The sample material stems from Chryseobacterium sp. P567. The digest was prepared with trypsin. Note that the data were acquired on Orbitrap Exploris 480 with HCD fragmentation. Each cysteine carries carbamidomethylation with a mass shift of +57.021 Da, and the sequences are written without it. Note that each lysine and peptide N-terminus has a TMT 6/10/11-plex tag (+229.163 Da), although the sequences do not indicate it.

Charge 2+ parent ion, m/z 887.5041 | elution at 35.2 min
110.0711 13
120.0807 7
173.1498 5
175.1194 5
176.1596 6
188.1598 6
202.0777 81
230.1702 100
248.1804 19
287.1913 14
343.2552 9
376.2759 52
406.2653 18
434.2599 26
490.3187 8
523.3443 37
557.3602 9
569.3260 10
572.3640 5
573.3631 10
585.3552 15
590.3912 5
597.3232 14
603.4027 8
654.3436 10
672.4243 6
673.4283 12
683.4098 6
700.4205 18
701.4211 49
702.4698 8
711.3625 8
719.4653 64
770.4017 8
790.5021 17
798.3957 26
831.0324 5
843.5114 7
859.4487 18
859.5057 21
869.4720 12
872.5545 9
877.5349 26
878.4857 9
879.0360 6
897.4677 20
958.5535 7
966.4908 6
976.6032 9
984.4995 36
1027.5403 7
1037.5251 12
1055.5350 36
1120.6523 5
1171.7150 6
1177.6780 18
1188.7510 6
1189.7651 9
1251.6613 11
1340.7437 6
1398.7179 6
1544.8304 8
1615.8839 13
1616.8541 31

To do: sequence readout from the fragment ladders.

A neutral mass of 1772.994 Da follows from the precursor at m/z 887.5041 with charge 2+.

Reading from the C-terminal end, the y series starts at water plus a proton (19.018):
y1 376.2759: +357.2581 = K(+229.16)
y2 523.3443: +147.0684 = F
y4 719.4653: +196.1210 = a gap (could be P + V, in either order)
y5 790.5021: +71.0368 = A
y6 877.5349: +87.0328 = S
y7 976.6032: +99.0683 = V
y9 1120.6523: +144.0491 = a gap (could be G + S, in either order)
y10 1177.6780: +57.0257 = G
y11 1340.7437: +163.0657 = Y
From the last y ion to the whole peptide (MH+): 433.26 = a gap (could be F + G, after taking off the terminal +229.16, in either order)

b series (read from the N-terminus; start 1.007, a proton):
b1 287.1913: +286.1840 = G with the terminal +229.16
b2 434.2599: +147.0686 = F
b3 597.3232: +163.0633 = Y
b4 654.3436: +57.0204 = G
b5 711.3625: +57.0189 = G
b6 798.3957: +87.0332 = S
b7 897.4677: +99.0720 = V
b8 984.4995: +87.0318 = S
b9 1055.5350: +71.0355 = A
b11 1251.6613: +196.1263 = a gap (could be P + V, in either order)
b12 1398.7179: +147.0566 = F
From: last b ion; to: whole peptide (MH+ - H2O); difference: 357.27 = K(+229.16)

That gives GFYGGSVSA(196.1263 Da)FK; these steps do not settle the rest.

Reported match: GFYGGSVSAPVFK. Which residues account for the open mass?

196.1263 Da is PV, whose residues add up to 196.121.
Peptide mass: 1772.987 Da (calculated).

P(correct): 0.99
Peak assignments:
  120.0807 immonium F
  230.1702 tag ion
  287.1913 b_1+
  376.2759 y_1+
  406.2653 a_2+
  434.2599 b_2+
  523.3443 y_2+
  569.3260 a_3+
  597.3232 b_3+
  654.3436 b_4+
  711.3625 b_5+
  719.4653 y_4+
  770.4017 a_6+
  790.5021 y_5+
  798.3957 b_6+
  869.4720 a_7+
  877.5349 y_6+
  897.4677 b_7+
  966.4908 b_8-H2O+
  976.6032 y_7+
  984.4995 b_8+
  1027.5403 a_9+
  1037.5251 b_9-H2O+
  1055.5350 b_9+
  1120.6523 y_9+
  1177.6780 y_10+
  1251.6613 b_11+
  1340.7437 y_11+
  1398.7179 b_12+